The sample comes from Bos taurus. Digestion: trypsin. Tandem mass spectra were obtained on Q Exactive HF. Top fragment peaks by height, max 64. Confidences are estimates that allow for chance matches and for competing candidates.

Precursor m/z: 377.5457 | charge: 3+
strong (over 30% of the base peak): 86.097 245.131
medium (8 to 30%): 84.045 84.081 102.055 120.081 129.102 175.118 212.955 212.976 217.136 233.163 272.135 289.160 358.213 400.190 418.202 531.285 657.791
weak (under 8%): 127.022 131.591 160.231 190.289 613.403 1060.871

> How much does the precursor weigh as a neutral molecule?
Subtract 1.00728 from the m/z and multiply the result by 3: 1129.615 Da.

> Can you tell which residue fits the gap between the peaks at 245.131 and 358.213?
Gap: 113.082 | Match: leucine or isoleucine (L/I) | Residue mass: 113.084

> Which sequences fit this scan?
LMLLELENR
Confidence in the match: very high, 99%

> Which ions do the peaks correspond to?
86.097: Imm-L/I | 245.131: b2 | 102.055: Imm-E | 418.202: y3 | 289.160: y2 | 84.045: Imm-E-H2O | 531.285: y4 | 358.213: b3 | 217.136: a2 | 175.118: y1 | 400.190: y3-H2O | 272.135: y2-NH3